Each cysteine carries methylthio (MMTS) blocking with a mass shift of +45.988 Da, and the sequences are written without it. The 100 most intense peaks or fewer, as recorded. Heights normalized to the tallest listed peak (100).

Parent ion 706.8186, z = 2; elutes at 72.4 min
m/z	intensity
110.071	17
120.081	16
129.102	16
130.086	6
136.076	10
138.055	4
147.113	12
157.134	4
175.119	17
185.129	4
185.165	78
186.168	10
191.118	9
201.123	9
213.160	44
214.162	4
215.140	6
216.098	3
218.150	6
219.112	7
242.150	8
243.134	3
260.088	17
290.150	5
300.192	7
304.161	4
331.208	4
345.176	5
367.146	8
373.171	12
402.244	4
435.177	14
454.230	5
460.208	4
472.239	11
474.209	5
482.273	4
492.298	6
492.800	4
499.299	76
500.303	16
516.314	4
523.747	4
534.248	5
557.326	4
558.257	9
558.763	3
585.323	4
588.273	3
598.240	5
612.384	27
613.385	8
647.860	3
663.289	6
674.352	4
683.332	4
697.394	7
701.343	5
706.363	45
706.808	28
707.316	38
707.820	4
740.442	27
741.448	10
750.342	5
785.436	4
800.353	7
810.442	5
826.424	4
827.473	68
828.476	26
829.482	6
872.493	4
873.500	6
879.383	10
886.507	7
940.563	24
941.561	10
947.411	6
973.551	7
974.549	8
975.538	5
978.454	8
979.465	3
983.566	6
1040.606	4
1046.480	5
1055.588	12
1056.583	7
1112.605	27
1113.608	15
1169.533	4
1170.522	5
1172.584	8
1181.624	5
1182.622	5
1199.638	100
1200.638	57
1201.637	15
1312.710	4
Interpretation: [Gln->pyro-Glu]-QWHVEHFVCAK - confident
Modifications: cyclisation to pyroglutamate on the N-terminus
Formula: C65H89N17O15S2
Error: +4.3 ppm
Intensity explained: 15%
Bond coverage: 9 of 10
Annotated peaks: y1 at 147.11, y2 at 218.15, y3 at 367.15, y6 at 750.34, y7 at 879.38, y8 at 978.45, y9++ at 558.26, b3 at 435.18, b4 at 534.25, b5 at 663.29, b6 at 800.35, b7 at 947.41, b7++ at 474.21, b8 at 1046.48, b8++ at 523.75, b9++ at 598.24, y1-H2O at 129.10, y1-NH3 at 130.09, y2-NH3 at 201.12, imm(H) at 110.07, imm(F) at 120.08, y9++ isotope at 558.76, y8 isotope at 979.47

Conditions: The analysed material came from Rattus norvegicus. Sample conditions: strain: BXH6 recombinant inbred; material: liver; genotype: Tuft1 nonsense mutant. Proteins were digested with trypsin. MS2 spectra: HCD, acquired on Orbitrap Exploris 480.